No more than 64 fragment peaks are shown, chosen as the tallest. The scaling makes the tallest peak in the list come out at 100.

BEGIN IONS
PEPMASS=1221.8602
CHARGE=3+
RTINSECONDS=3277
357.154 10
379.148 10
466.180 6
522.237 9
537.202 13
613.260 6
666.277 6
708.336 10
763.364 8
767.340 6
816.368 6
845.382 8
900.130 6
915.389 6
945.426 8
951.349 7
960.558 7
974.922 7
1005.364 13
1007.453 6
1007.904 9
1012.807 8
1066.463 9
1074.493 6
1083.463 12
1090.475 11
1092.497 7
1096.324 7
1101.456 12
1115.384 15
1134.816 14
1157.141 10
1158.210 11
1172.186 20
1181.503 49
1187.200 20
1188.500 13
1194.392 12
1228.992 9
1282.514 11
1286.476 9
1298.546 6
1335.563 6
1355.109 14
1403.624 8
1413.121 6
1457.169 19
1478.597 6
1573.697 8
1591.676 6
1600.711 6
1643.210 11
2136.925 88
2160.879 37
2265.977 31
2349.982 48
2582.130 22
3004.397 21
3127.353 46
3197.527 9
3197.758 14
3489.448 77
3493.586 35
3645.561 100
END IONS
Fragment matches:
y4 379.148
y5 466.180
y11 1083.463
y21++ 1066.463
b15 1403.624
b17++ 816.368
b20++ 974.922
b23 2265.977
b27++ 1355.109
b31 3127.353
b33++ 1643.210
y20-H2O++ 1007.904
b19-H2O++ 915.389
b24-NH3 2349.982
Sequences that fit: {"GLAAEDSGGDSKDLSEVSETTESTDVKDSSEASDSAS": 0.90}
Monoisotopic mass: 3662.5562 Da | Backbone bonds with an ion: 10 of 36 | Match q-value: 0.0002 | Organism: Homo sapiens

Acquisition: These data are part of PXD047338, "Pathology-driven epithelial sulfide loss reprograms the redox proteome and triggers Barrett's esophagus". organism=Homo sapiens. Sample conditions: material: esophageal biopsy. Protein cleavage by trypsin. What were the spectra measured on? timsTOF Pro 2.